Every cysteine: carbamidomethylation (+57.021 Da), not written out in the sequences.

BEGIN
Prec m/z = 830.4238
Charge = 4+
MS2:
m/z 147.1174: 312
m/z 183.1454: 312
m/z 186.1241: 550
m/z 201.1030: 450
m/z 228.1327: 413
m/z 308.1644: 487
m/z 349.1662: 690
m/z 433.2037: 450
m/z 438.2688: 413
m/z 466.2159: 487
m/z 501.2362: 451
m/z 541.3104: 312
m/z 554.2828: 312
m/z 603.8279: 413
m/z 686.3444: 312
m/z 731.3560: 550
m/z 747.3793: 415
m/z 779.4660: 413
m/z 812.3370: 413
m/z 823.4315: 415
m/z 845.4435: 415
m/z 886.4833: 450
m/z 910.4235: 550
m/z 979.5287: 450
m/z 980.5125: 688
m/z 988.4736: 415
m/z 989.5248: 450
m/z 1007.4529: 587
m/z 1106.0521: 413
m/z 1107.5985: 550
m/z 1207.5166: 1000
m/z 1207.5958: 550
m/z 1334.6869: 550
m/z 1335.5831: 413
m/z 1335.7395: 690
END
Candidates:
- NVGVRPGDAIQVQPLVGAVLQAEEMDVALSDK | very likely
Mods: none; Molecular formula: C143H240N40O48S; Intensity explained: 46%; Protein match: ATPase family gene 2 protein homolog A (AFG2A, Q8NB90); Measured neutral mass: 3317.666 Da; Order taken from the database: N1-I10, P14-A18, V19-L20, A22-E23, E24-M25, D26-L29, S30-K32
Peaks accounted for: 186.12 is a2 | 228.13 is int. VGA | 308.16 is y6-NH3 2+ | 349.17 is y3 | 438.27 is int. VQPL | 554.28 is b11 2+ | 603.83 is b12 2+ | 747.38 is y7 | 886.48 is b18 2+ | 979.53 is b10 | 1007.45 is y9 | 1107.60 is b11 | 1207.52 is y11 | 1334.69 is b13 | 1335.58 is y12

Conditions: The sample was sourced from Homo sapiens. Experimental condition: strain: 201B7 induced pluripotent stem cell line (passage 32); material: cell lysate tryptic digest. For digestion, trypsin was used. Spectra from TripleTOF 5600.